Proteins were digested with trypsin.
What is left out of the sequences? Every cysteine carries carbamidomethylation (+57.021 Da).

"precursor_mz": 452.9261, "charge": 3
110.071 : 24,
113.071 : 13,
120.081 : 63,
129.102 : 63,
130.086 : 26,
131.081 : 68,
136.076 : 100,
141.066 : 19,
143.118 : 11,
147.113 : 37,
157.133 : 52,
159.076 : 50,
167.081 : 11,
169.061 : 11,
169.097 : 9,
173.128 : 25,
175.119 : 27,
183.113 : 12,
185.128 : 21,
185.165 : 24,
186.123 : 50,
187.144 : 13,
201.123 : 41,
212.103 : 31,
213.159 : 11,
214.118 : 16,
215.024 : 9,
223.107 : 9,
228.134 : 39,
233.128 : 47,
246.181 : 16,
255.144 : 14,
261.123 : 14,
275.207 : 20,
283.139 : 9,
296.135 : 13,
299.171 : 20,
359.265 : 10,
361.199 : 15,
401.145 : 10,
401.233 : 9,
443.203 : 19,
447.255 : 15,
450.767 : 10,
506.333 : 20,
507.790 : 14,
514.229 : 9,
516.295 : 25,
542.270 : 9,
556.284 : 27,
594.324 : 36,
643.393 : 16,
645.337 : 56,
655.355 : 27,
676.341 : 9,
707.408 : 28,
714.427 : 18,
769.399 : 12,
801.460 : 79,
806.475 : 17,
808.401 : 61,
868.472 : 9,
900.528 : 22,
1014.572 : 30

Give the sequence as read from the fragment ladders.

Precursor: m/z 452.9261; charge: 3+; neutral mass: 1355.756 Da.

y series from the C-terminal end, starting value H2O + H+ (19.018):
y1 147.113: +128.095 = K
y2 246.181: +99.068 = V
y3 359.265: +113.084 = L/I
y4 506.333: +147.068 = F
y5 643.393: +137.060 = H
y6 714.427: +71.034 = A
y7 801.460: +87.033 = S
y8 900.528: +99.068 = V
y9 1014.572: +114.044 = N
End of the y ladder to MH+: 342.19 = a gap that may be R + W (this step gives no order)

So far the sequence reads {342.19}NVSAHFLVK, with masses in place of the unread parts. Any L could be I.

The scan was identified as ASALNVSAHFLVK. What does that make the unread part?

ASAL weighs 342.190, for the gap of 342.19.
The peptide's calculated mass is 1355.756 Da.

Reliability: 99%
Fragment annotation: 801.460 (y7); 131.081 (a2); 120.081 (F immonium); 129.102 (y1-H2O); 159.076 (b2); 147.113 (y1); 212.103 (b3-H2O); 1014.572 (y9); 130.086 (y1-NH3); 110.071 (H immonium); 900.528 (y8); 506.333 (y4); 299.171 (int ALN); 141.066 (b2-H2O); 443.203 (int SAHF); 714.427 (y6); 246.181 (y2); 643.393 (y5); 507.790 (y9++); 296.135 (int SAH); 450.767 (y8++); 359.265 (y3); 401.233 (y7++)